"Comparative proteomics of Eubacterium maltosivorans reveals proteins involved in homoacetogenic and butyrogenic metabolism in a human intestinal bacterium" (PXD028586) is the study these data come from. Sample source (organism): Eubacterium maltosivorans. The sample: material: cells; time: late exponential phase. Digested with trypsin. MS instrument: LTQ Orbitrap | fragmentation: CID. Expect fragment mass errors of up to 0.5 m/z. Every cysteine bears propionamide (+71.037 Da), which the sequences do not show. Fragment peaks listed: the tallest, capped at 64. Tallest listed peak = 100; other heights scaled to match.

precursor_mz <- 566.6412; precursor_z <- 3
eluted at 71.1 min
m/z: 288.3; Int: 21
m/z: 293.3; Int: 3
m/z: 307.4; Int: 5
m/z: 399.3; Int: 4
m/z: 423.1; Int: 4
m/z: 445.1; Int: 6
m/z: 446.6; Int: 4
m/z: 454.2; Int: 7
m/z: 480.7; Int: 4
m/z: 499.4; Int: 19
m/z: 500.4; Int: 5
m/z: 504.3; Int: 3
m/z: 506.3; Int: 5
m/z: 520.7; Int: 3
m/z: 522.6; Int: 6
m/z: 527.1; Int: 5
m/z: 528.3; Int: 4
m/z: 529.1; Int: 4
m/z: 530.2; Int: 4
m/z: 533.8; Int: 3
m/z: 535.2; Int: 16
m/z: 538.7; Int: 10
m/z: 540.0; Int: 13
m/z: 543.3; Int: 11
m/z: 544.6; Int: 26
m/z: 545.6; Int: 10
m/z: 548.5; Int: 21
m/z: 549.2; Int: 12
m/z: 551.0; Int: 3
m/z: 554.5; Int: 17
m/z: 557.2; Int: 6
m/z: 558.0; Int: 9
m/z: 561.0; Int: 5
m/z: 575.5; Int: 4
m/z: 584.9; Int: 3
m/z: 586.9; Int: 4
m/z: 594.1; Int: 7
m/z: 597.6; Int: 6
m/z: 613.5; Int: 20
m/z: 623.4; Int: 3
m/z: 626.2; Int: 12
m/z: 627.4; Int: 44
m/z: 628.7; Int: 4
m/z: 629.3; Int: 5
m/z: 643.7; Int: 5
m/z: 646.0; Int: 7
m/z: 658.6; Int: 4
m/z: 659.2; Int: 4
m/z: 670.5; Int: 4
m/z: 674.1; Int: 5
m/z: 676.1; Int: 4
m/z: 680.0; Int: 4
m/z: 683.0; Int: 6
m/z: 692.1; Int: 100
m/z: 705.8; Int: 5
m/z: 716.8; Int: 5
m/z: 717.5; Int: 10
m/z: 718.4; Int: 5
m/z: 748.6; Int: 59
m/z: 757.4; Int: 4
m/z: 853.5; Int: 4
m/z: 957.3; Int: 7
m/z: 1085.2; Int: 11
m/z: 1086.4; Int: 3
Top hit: SDIEIAQEAKPLDIR, 0.99
Mods: none; Error: +1.3 ppm; Bond coverage: 9 of 14; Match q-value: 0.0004; From protein: Formate--tetrahydrofolate ligase (fhs, A0A4P9C900); Protein positions: 5-19; Organism: Eubacterium maltosivorans; Stretches of unproven order: S1-D2, E8-A9, P11-D13, I14-R15
Explained peaks:
288.3: y2
445.1: b4
499.4: y13+++
535.2: y9++
540.0: b5-H2O
543.3: b10++
558.0: b5
613.5: y5
627.4: y11++
629.3: b6
692.1: y12++
705.8: b13++
748.6: y13++
757.4: b7
957.3: b9
1085.2: b10
1086.4: b10 13C